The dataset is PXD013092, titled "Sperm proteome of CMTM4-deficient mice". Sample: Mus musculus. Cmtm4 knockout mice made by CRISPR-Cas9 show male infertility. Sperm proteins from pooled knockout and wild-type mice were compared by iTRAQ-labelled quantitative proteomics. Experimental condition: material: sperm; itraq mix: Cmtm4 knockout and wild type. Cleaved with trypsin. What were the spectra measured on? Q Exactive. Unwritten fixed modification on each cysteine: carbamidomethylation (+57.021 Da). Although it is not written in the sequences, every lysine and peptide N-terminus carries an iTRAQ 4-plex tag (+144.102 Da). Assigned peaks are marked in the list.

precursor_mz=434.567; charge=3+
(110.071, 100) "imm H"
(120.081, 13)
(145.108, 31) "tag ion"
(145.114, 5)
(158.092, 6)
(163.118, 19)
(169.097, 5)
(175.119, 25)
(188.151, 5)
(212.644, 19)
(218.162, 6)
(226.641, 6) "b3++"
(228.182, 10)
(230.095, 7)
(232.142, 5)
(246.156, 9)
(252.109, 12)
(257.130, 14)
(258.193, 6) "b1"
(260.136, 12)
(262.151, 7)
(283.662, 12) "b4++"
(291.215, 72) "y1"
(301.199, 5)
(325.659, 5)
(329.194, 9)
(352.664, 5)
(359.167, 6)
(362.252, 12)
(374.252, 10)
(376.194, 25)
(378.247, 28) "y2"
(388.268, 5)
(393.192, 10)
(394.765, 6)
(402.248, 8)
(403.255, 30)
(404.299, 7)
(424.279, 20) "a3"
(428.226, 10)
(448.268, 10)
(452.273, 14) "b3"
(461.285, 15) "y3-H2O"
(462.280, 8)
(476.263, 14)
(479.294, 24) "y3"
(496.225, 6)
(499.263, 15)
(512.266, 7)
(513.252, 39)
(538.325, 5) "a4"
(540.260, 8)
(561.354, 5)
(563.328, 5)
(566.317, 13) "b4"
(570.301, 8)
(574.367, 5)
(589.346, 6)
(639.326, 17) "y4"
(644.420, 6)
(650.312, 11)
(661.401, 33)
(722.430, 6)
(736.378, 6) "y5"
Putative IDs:
  LGHNPCTSK: firm
Chemical formula: C49[13C]6H92N16[15N]2O16S
Theoretical neutral mass: 1300.6801 Da
Intensity explained: 41%
Bonds covered: 7 of 8
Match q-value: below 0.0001
From protein: GLI pathogenesis-related 1 like 3 (Glipr1l3, A0A1W2P7V2)
Location: 85-93
Species: Mus musculus
Neutral mass: 1300.679 Da
Order not fixed by the main ion series: G2-H3